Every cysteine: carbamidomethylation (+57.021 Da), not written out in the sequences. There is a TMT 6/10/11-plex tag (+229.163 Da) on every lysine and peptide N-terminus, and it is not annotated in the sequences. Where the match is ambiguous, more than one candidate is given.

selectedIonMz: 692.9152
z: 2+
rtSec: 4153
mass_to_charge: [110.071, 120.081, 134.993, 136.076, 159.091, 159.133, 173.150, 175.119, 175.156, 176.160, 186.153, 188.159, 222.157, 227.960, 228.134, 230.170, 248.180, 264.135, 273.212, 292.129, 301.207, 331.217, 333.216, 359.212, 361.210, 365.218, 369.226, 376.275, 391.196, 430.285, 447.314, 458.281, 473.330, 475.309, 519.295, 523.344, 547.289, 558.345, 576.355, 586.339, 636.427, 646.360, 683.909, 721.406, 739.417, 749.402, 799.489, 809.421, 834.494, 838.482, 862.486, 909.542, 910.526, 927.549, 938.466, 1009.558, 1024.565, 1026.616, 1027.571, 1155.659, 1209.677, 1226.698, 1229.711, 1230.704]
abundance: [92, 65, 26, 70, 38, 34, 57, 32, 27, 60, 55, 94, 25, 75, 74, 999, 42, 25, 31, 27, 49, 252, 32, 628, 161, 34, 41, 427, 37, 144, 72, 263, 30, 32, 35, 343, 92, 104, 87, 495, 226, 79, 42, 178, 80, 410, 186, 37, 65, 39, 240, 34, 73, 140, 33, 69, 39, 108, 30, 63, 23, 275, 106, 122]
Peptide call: EVQYIFK
How sure: 99%
PTMs: only the fixed ones; Intensity explained: 71%; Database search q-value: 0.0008; Protein match: Kinesin-like protein (pav, Q8SXT9); Location: 84-90; Observed mass: 1383.816 Da
Peaks accounted for: y1+ at 376.28; y2+ at 523.34; y3+ at 636.43; y4+ at 799.49; y5+ at 927.55; y6+ at 1026.62; b1+ at 359.21; b2+ at 458.28; b3+ at 586.34; b4+ at 749.40; b5+ at 862.49; b6+ at 1009.56; y5-NH3+ at 910.53; a1+ at 331.22; a2+ at 430.29; a3+ at 558.35; a4+ at 721.41; a5+ at 834.49; precursor-H2O++ at 683.91; internal-VQ at 228.13; internal-QY-CO at 264.14; internal-QY at 292.13; internal-VQY at 391.20; immonium F at 120.08; immonium Y at 136.08; intact tag at 230.17

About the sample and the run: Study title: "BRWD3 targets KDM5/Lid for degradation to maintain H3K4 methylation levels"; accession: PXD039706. In terms of species, the sample is from Drosophila melanogaster. Conditions of this sample: material: embryos; time: 18-24 h after egg laying; extract: anti-HA immunoprecipitation; mixed conditions: BRWD3-HA IP and Oregon-R control IP, 3 replicates each. The enzyme used for digestion was trypsin. Measured on Orbitrap Fusion (HCD).